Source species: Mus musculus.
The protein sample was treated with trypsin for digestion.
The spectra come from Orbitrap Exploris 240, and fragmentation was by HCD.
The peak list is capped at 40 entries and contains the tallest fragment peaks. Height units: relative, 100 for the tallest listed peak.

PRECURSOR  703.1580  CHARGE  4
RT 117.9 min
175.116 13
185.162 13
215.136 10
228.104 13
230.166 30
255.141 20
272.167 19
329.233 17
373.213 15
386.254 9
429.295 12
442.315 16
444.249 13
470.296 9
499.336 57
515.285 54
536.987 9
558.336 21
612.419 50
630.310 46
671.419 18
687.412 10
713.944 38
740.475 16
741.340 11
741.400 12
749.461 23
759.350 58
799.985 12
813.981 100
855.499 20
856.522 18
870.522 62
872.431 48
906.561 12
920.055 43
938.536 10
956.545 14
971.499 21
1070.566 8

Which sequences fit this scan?
#1 (+229.16)-VLGLQDTIK(+229.16)AELVVIEDAATPR - 99%

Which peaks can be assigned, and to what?
y1 = 175.116, internal-TI = 215.136, cleaved tag = 230.166, y2-NH3 = 255.141, y2 = 272.167, b1 = 329.233, y3 = 373.213, internal-K(+229.16)A = 429.295, b2 = 442.315, y4 = 444.249, b3 = 499.336, y5 = 515.285, internal-K(+229.16)AE = 558.336, b4 = 612.419, y6 = 630.310, internal-IK(+229.16)AE = 671.419, internal-DTIK(+229.16) = 687.412, b9++ = 713.944, b5 = 740.475, y7-H2O = 741.340, b10++ = 749.461, y7 = 759.350, b11++ = 813.981, b6 = 855.499, b12++ = 870.522, y8 = 872.431, b13++ = 920.055, b7-H2O = 938.536, b7 = 956.545, y9 = 971.499, y10 = 1070.566

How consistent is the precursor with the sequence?
The computed m/z is 703.1664; the error is therefore -12.0 ppm.

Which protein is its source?
Paralemmin-1 (Palm, Q9Z0P4), residues 316 to 337.

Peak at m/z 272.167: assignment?
m/z 272.167 represents y2, namely the last 2 residues (PR), charge 1+.

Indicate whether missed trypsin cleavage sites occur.
1 skipped, after K9.